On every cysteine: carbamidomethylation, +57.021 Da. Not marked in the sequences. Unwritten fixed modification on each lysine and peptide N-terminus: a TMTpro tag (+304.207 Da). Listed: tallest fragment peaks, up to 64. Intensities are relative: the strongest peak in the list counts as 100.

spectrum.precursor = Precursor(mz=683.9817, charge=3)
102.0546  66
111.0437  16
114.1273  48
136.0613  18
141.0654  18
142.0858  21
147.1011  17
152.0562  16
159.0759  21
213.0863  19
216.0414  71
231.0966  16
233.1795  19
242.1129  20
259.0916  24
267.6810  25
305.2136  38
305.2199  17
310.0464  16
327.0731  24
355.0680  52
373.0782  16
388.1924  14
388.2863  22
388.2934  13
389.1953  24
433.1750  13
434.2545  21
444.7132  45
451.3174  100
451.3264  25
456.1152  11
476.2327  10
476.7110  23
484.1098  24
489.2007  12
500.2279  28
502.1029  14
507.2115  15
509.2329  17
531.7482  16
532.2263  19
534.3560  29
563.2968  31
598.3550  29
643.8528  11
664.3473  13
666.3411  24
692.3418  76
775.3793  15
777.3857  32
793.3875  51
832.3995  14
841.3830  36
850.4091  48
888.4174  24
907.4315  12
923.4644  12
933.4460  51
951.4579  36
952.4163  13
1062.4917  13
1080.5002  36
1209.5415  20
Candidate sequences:
1) EEETGTEEY[Phospho]M[Oxidation]K	99%
Elemental formula: C71[13C]14H135N14[15N]4O35PS
Theoretical neutral mass: 2048.9147 Da
Bond coverage: 10 of 10
Protein: Insulin receptor substrate 1 (IRS1, P35568)
Protein positions: 933-943
Precursor neutral mass: 2048.923 Da
Residues the ladder does not order: none
Peak assignments:
- 102.0546: Imm-E
- 216.0414: Imm-Y(ph)
- 305.2136: cleaved tag
- 434.2545: b1
- 451.3174: y1
- 476.7110: y4-H2O++
- 534.3560: y2-CH4SO
- 563.2968: b2
- 598.3550: y2
- 664.3473: a3
- 692.3418: b3
- 775.3793: b4-H2O
- 777.3857: y3-CH4SO
- 793.3875: b4
- 832.3995: b5-H2O
- 841.3830: y3
- 850.4091: b5
- 923.4644: a6
- 933.4460: b6-H2O
- 951.4579: b6
- 952.4163: y4-H2O
- 1062.4917: b7-H2O
- 1080.5002: b7
- 1209.5415: b8

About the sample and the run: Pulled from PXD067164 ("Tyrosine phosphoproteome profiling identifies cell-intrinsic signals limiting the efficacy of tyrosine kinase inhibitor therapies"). Sample: Homo sapiens. Tyrosine phosphoproteome profiling of tyrosine kinase-driven non-small cell lung cancer cell lines that are tolerant or sensitive to genotype-matched kinase inhibitors (MET, ALK, EGFR), comparing basal and inhibitor-treated phosphotyrosine signaling. Each run is one TMTpro multiplex combining several cell lines and treatment conditions for one driver kinase. Sample conditions: material: cultured cancer cells; medium: RPMI-1640 with 10% FBS; extract: phosphotyrosine peptide immunoprecipitation then Fe-NTA enrichment. The sample was digested using trypsin. Setup: Orbitrap Exploris 480, HCD.